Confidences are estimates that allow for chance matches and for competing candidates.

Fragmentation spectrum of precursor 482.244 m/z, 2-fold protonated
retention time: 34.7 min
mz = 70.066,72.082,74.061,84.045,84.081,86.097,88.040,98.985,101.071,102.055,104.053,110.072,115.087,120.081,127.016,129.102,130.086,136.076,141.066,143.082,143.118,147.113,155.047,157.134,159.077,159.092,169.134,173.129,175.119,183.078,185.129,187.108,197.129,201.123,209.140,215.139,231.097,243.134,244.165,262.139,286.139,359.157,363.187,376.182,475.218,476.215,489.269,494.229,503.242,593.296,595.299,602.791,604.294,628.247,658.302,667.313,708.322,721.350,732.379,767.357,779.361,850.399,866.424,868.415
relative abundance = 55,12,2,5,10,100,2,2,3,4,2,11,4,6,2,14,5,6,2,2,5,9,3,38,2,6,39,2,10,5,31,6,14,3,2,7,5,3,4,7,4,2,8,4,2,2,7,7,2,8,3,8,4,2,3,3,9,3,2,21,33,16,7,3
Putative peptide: LAADVMTN[+0.9840]K
Estimated confidence: 0.99
Calculated mass: 962.4743 Da | Bond coverage: 8 of 8 | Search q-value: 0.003 | Protein: DUF4214 domain-containing protein (EHO51_00090, A0A3G8M069) | Precursor neutral mass: 962.473 Da
Peak labels:
mz,ion
72.082,imm(V)
74.061,imm(T)
84.081,imm(K-NH3)
86.097,imm(L/I)
88.040,imm(D)
104.053,imm(M)
115.087,AA-CO internal
129.102,y1-H2O
130.086,y1-NH3
143.082,AA internal
147.113,y1
157.134,a2
185.129,b2
262.139,y2
286.139,ADV internal
363.187,y3
476.215,y4-H2O
494.229,y4
593.296,y5
708.322,y6
779.361,y7
850.399,y8

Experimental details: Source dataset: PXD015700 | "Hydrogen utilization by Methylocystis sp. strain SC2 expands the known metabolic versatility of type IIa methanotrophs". The sample comes from Methylocystis hydrogenophila. Sample conditions: strain: SC2; material: cells. Protein cleavage by trypsin. The experiment used Q Exactive as its mass spectrometer.